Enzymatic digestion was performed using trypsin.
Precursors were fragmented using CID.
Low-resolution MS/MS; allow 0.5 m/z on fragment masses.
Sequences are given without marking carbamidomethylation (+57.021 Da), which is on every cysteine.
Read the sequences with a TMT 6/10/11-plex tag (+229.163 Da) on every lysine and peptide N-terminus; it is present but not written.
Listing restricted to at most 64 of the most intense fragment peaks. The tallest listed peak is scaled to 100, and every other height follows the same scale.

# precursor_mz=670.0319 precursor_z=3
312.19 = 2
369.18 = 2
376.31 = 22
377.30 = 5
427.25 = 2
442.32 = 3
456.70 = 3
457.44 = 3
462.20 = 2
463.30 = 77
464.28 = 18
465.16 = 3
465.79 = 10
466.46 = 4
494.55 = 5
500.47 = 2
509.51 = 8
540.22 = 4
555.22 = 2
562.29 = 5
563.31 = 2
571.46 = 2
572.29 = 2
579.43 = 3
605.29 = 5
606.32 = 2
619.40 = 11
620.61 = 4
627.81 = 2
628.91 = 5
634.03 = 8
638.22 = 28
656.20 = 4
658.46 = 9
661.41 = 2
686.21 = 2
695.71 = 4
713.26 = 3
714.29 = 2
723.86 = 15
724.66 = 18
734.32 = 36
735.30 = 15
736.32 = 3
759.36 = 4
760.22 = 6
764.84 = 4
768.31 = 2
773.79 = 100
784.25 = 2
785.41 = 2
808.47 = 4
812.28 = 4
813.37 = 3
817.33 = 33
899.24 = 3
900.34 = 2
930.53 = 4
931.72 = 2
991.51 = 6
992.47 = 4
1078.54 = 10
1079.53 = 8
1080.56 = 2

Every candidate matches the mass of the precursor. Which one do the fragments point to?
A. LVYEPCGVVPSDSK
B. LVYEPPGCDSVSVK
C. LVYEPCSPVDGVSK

Candidate C. Match counts for b and y ions: 9 for A, 9 for B and 14 for C.

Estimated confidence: confident, 99%
Fragment matches:
  773.79 b12++
  463.30 y2+
  734.32 y5+ or b4+
  817.33 b13++
  638.22 y10++ or b9++
  376.31 y1+
  464.28 y2+ iso1
  723.86 b11++
  619.40 y4+
  465.79 y7++
  1078.54 b7+
  509.51 y8++
  1079.53 b7+ iso1
  991.51 b6+
  562.29 y3+
  377.30 y1+ iso1
  605.29 b3+
  930.53 y7+
  992.47 b6+ iso1
  442.32 b2+
  931.72 y7+ iso1
  606.32 b3+ iso1
  563.31 y3+ iso1